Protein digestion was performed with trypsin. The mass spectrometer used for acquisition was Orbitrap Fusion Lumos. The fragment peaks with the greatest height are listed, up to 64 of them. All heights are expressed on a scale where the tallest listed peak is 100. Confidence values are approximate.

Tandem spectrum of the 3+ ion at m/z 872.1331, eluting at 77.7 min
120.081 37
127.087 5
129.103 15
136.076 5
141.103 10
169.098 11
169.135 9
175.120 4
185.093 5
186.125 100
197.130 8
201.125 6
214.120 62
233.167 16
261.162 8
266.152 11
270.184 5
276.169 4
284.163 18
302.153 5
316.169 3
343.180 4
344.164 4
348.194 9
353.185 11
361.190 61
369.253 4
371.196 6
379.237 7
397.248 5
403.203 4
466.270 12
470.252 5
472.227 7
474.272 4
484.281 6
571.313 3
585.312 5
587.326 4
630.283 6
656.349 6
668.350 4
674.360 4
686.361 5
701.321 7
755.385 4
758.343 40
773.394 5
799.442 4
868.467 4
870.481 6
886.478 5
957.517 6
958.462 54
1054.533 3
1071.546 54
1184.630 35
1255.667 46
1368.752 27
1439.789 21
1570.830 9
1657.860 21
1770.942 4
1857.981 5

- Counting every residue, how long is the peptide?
  Peptide length = 25 residues.

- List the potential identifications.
  NVFISPVSISMALAILSLGAC[+57.0215]GHTR
Conf.: 99%

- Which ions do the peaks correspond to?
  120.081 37 imm. F
127.087 5 none
129.103 15 none
136.076 5 none
141.103 10 none
169.098 11 none
169.135 9 internal PV-CO
175.120 4 y1
185.093 5 internal SP
186.125 100 a2
197.130 8 internal PV
201.125 6 internal IS
214.120 62 b2
233.167 16 internal FI-CO
261.162 8 internal FI
266.152 11 internal SPV-H2O
270.184 5 none
276.169 4 y2
284.163 18 internal SPV
302.153 5 none
316.169 3 internal MAL
343.180 4 b3-H2O
344.164 4 b3-NH3
348.194 9 internal FIS
353.185 11 none
361.190 61 b3
369.253 4 internal ALAI
371.196 6 internal SPVS
379.237 7 none
397.248 5 internal ISPV
403.203 4 internal ISMA
466.270 12 none
470.252 5 y4
472.227 7 none
474.272 4 b4
484.281 6 internal PVSIS
571.313 3 none
585.312 5 none
587.326 4 none
630.283 6 y5
656.349 6 none
668.350 4 none
674.360 4 none
686.361 5 none
701.321 7 y6
755.385 4 none
758.343 40 y7
773.394 5 none
799.442 4 none
868.467 4 none
870.481 6 none
886.478 5 none
957.517 6 none
958.462 54 y9
1054.533 3 none
1071.546 54 y10
1184.630 35 y11
1255.667 46 y12
1368.752 27 y13
1439.789 21 y14
1570.830 9 y15
1657.860 21 y16
1770.942 4 y17
1857.981 5 y18